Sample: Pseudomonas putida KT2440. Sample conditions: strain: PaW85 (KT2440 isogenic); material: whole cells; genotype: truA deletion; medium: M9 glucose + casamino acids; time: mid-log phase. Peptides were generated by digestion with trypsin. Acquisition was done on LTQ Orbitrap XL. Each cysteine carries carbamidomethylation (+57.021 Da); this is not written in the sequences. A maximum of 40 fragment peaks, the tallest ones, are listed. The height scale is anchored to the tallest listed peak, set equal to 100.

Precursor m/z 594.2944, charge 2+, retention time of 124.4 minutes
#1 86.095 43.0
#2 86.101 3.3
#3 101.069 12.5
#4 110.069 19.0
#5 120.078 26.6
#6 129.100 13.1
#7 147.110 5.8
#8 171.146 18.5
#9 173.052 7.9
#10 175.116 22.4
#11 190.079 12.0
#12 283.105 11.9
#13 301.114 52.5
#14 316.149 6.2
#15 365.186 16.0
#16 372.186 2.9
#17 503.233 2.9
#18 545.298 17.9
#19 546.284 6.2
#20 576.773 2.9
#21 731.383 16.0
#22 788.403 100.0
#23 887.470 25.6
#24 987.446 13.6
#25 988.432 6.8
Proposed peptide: DGQVGWELQR [0.99]
Modifications: none
Calculated mass: 1186.5731 Da
Backbone bonds with an ion: 6 of 9
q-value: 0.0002
Neutral mass: 1186.574 Da
Stretches of unproven order: D1-G2, E7-Q9
Fragment assignments: 788.403 = y6, 301.114 = b3, 86.095 = Imm-L/I, 887.470 = y7, 175.116 = y1, 545.298 = y4, 731.383 = y5, 101.069 = Imm-Q, 283.105 = b3-H2O, 173.052 = b2